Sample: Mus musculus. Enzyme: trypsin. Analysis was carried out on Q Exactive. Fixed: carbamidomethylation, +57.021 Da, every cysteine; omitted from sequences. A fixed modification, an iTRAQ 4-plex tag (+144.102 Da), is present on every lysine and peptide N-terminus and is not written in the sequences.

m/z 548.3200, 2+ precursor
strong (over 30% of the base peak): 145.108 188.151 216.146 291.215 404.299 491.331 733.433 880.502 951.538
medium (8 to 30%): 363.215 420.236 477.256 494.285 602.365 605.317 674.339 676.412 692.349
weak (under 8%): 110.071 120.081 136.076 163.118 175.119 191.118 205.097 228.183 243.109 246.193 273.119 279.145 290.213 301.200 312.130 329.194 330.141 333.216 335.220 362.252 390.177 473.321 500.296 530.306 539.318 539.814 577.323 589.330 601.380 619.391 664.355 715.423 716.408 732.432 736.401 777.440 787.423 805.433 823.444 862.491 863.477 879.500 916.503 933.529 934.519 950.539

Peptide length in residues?
8 amino acid residues.

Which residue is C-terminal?
K, that is, lysine.

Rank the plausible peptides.
AFGGQSLK (confidence 0.90)

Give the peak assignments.
120.081: immonium F
145.108: whole tag
188.151: a1
205.097: internal FG
216.146: b1
243.109: internal GGQ
273.119: internal GQS
291.215: y1
330.141: internal GGQS
335.220: a2
363.215: b2
390.177: internal FGGQ
404.299: y2
420.236: b3
473.321: y3-H2O
477.256: b4
491.331: y3
539.318: prec-H2O 2+
539.814: prec-NH3 2+
577.323: a5
601.380: y4-H2O
602.365: y4-NH3
605.317: b5
619.391: y4
664.355: a6
674.339: b6-H2O
676.412: y5
692.349: b6
715.423: y6-H2O
716.408: y6-NH3
733.433: y6
777.440: a7
787.423: b7-H2O
805.433: b7
862.491: y7-H2O
863.477: y7-NH3
880.502: y7